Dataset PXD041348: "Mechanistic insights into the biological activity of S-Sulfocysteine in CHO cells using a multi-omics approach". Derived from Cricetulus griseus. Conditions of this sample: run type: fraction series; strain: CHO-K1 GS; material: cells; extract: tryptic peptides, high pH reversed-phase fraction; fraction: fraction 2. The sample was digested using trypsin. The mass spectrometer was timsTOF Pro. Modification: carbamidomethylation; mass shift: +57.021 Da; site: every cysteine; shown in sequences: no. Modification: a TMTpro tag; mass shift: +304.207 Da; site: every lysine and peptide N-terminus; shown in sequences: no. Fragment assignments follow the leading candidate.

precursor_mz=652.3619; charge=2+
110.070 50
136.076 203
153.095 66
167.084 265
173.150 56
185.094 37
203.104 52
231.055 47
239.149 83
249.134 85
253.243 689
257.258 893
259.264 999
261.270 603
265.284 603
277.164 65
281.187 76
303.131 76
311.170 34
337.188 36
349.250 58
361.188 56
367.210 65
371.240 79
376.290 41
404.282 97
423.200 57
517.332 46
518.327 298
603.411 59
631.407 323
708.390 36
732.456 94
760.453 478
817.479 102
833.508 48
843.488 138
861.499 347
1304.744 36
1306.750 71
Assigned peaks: [(404.282, "b1"), (518.327, "b2"), (631.407, "b3"), (760.453, "b4"), (861.499, "b5"), (843.488, "b5-H2O"), (376.290, "a1"), (603.411, "a3"), (732.456, "a4"), (833.508, "a5"), (311.170, "PNV internal")]
Ranking:
1. VNIETPNVN: fairly high
Calculated mass: 1302.7104 Da; Precursor mass error: -0.9 ppm; Share of listed intensity explained: 26%; Bonds covered: 5 of 8; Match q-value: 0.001; Termini: one end was not made by the enzyme; Residues whose order the peaks leave open: P6-N9